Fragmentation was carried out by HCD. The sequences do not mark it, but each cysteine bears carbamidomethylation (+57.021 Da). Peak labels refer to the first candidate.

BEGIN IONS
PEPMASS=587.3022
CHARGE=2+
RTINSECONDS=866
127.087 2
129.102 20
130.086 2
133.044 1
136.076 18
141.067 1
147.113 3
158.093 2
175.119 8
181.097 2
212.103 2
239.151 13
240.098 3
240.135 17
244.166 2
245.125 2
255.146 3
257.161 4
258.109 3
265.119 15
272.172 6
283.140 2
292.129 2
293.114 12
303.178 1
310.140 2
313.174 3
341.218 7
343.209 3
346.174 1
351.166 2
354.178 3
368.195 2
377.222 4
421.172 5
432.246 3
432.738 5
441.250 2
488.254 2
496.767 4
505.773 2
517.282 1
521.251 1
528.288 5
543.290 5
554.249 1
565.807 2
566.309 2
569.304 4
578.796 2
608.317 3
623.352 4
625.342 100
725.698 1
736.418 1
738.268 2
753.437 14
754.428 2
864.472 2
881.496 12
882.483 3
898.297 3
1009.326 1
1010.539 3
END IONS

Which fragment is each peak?
m/z 175.12: y1
m/z 272.17: y2
m/z 343.21: y3
m/z 528.29: y5
m/z 625.34: y6
m/z 313.17: y6²⁺
m/z 753.44: y7
m/z 377.22: y7²⁺
m/z 881.50: y8
m/z 441.25: y8²⁺
m/z 1010.54: y9
m/z 505.77: y9²⁺
m/z 293.11: b2
m/z 421.17: b3
m/z 158.09: y1-NH3
m/z 255.15: y2-NH3
m/z 608.32: y6-NH3
m/z 864.47: y8-NH3
m/z 432.74: y8-NH3²⁺
m/z 265.12: a2
m/z 578.80: precursor-NH3²⁺
m/z 257.16: internal QK
m/z 258.11: internal Q(deam)Q
m/z 283.14: internal PGQ
m/z 354.18: internal PGQA
m/z 136.08: immonium Y

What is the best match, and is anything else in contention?
* YQ(deam)QKPGQAPR [0.99]

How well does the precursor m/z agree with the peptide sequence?
The mass error is -3.4 ppm, as the calculated m/z is 587.3042.